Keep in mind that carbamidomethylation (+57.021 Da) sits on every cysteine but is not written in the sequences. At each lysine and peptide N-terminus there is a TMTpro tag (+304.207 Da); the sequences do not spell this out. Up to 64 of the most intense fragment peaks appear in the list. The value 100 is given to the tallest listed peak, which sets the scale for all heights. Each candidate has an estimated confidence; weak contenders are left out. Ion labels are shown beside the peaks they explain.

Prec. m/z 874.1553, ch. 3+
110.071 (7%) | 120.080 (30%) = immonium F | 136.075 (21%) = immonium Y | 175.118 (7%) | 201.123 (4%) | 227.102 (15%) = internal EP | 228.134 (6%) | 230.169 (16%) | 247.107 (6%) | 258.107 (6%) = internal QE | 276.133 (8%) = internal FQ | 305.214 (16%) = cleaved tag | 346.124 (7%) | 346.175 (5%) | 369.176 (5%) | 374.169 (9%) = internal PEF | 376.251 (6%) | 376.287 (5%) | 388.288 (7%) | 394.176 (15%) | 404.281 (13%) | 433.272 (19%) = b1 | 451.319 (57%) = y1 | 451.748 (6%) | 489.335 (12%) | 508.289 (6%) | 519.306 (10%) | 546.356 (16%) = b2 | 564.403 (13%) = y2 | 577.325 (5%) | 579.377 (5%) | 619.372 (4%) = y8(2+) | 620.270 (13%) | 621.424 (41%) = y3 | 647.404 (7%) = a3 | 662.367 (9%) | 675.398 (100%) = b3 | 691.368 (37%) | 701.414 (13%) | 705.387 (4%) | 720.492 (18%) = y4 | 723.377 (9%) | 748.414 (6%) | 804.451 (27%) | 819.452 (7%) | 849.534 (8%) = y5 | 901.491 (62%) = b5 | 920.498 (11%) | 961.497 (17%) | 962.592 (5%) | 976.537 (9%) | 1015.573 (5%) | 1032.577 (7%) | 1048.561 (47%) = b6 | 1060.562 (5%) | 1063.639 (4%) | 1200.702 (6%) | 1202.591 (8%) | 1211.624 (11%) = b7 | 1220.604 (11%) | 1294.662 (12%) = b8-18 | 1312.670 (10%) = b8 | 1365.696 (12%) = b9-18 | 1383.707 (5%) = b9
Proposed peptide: QLEPEFYTALFQEVGLK (99%)
Molecular formula: C111[13C]14H192N22[15N]4O34
Monoisotopic mass: 2619.4445 Da
Mass error: -0.2 ppm
Share of listed intensity explained: 60%
Cleavages seen: 13 of 16
Species: Mus musculus
Observed mass: 2619.444 Da
Residues whose order the peaks leave open: P4-E5, L10-Q12

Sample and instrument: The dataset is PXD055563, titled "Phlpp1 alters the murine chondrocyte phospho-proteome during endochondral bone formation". The sample derives from Mus musculus. Recorded for this sample: material: chondrocytes; extract: total protein (unenriched); fraction: 11. The proteins underwent trypsin digestion. Instrument: Orbitrap Fusion Lumos.